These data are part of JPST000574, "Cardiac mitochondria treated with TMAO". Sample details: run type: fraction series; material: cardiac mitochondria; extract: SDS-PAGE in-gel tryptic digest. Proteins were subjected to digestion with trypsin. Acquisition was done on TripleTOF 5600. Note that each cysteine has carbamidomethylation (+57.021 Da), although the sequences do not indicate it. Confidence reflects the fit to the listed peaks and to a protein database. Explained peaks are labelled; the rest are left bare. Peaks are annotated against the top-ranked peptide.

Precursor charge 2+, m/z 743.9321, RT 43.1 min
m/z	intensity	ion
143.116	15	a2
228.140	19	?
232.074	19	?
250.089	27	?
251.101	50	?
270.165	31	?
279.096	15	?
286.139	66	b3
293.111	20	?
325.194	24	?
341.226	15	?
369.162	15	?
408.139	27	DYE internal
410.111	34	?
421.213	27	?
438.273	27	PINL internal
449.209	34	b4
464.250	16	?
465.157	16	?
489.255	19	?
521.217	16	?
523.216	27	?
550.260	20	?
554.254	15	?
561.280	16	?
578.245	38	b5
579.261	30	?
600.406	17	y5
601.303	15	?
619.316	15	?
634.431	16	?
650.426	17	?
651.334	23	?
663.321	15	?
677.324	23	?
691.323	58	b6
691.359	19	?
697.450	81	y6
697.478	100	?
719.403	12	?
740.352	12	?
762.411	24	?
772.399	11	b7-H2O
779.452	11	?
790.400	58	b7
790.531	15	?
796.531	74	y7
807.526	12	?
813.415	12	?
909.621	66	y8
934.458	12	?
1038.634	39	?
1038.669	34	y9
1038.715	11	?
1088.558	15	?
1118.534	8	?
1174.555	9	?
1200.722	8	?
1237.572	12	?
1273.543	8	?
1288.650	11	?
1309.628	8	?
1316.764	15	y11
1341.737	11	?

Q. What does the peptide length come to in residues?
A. 13 residues.

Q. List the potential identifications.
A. GIDYEIVPINLIK (confident, 99%)

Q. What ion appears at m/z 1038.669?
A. Assignment for m/z 1038.669: y9, i.e. the last 9 residues (EIVPINLIK), charge 1+.

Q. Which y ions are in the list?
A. y5, y6, y7, y8, y9 and y11.